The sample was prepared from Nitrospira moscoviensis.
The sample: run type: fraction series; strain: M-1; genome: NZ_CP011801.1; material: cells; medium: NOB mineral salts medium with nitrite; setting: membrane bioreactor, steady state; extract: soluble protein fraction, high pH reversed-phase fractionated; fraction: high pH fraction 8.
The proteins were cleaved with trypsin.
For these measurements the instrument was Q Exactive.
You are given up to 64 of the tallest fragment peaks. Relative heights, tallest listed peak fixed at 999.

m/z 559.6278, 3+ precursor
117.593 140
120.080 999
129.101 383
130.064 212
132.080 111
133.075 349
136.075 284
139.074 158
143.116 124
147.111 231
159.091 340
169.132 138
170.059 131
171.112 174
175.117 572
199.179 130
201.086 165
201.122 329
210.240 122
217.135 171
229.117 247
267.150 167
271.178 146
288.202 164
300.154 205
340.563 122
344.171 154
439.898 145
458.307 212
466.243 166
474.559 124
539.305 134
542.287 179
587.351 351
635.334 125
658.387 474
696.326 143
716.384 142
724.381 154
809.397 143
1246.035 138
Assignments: y1 (175.12), y2 (288.20), y4 (458.31), y5 (587.35), y6 (658.39), b2 (171.11), b5 (466.24), y2-NH3 (271.18), a2 (143.12), AE internal (201.09), IS internal (201.12), VAE internal (300.15), Imm-F (120.08), Imm-Y (136.08)
Peptide call: GISHAFYGSVAEAVLR
ID confidence: good
Alternatives: none in contention
Mods: none | Calculated mass: 1675.8682 Da | Bond coverage: 7 of 15 | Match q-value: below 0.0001 | Taxon: Nitrospira moscoviensis | Neutral mass: 1675.862 Da